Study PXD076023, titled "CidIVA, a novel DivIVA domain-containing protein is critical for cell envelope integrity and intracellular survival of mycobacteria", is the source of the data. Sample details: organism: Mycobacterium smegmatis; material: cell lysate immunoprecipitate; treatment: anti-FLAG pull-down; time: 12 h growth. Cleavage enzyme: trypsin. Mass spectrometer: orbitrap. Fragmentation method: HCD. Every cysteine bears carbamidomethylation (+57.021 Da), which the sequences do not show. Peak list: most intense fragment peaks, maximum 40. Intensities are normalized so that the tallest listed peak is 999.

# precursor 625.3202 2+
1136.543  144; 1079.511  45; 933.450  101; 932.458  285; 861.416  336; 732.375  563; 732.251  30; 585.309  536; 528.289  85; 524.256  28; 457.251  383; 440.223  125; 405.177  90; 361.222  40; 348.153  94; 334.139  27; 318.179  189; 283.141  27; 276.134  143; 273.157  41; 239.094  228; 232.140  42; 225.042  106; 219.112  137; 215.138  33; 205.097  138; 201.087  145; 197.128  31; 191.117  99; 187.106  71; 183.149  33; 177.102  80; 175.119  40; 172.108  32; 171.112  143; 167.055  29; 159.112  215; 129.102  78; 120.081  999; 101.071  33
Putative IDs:
#1 IGFAEFGAPQGR [99%]
PTMs: none
Calculated mass: 1248.6251 Da
Precursor error: +0.6 ppm
Intensity explained: 82%
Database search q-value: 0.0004
Observed mass: 1248.626 Da
Stretches of unproven order: P9-Q10
Fragment annotation:
175.12 y1
232.14 y2
457.25 y4
528.29 y5
585.31 y6
732.38 y7
861.42 y8
932.46 y9
1079.51 y10
1136.54 y11
171.11 b2
318.18 b3
440.22 y4-NH3
177.10 GF-CO internal
191.12 FA-CO internal
201.09 AE internal
205.10 GF internal
219.11 FA internal
276.13 GFA internal
283.14 PQG internal
334.14 EFG internal
348.15 FAE internal
405.18 GFAE internal
101.07 Q immonium
120.08 F immonium